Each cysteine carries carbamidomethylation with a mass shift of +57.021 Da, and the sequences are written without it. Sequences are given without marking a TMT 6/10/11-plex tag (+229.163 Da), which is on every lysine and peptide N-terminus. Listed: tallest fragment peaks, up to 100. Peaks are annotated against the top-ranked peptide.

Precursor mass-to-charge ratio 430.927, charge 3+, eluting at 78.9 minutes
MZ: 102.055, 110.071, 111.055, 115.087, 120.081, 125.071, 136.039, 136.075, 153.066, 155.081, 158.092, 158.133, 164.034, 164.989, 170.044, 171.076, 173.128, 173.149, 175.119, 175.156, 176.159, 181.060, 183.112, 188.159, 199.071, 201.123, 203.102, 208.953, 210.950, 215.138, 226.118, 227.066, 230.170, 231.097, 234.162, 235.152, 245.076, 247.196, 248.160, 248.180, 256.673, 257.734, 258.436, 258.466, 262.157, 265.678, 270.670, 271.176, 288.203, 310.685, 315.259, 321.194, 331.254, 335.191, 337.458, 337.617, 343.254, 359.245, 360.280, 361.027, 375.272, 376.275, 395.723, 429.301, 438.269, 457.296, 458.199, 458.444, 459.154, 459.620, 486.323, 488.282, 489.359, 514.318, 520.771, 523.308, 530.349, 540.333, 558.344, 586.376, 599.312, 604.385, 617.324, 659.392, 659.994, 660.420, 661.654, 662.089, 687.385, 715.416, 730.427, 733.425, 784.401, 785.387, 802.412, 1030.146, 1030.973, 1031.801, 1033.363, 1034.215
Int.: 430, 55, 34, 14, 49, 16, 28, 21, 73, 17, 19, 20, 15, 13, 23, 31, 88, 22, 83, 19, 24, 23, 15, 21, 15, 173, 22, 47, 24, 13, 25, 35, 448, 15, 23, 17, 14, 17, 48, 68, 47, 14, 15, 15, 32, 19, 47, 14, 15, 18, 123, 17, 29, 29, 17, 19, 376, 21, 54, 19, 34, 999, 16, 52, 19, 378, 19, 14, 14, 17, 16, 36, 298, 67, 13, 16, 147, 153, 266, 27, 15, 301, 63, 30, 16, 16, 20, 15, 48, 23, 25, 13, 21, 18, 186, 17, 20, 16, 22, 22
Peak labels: y1 +K (376.275) | y2 +I (489.359) | y3 +D (604.385) | y4 +E (733.425) | b1 +L (343.254) | b2 +N (457.296) | b3 +T (558.344) | b4 +E (687.385) | b5 +D (802.412) | y1-NH3 (359.245) | y3-H2O (586.376) | y4-H2O (715.416) | b3-H2O (540.333) | b5-H2O (784.401) | b5-NH3 (785.387) | a1 (315.259) | a2 (429.301) | a3 (530.349) | a4 (659.392) | TE-CO internal (203.102) | ED-H2O internal (227.066) | TE internal (231.097) | ED internal (245.076) | imm(E) (102.055) | whole tag (230.170)
Interpretation: LNTEDIK [98%]
PTMs: only the fixed ones | Calculated mass: 1289.7597 Da | Bonds covered: 6 of 6 | Protein match: ATP-citrate synthase (Acly, Q91V92) | Protein's organism: Mus musculus | Neutral mass: 1289.759 Da

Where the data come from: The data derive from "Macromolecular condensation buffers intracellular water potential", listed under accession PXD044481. Species: Mus musculus. Sample details: material: primary lung fibroblasts; tmt channels: control, hypoosmotic, hyperosmotic, low temperature, high temperature (duplicates) mixed in one run. Proteins were cut into peptides with trypsin. The spectra come from Q Exactive, and fragmentation was by HCD.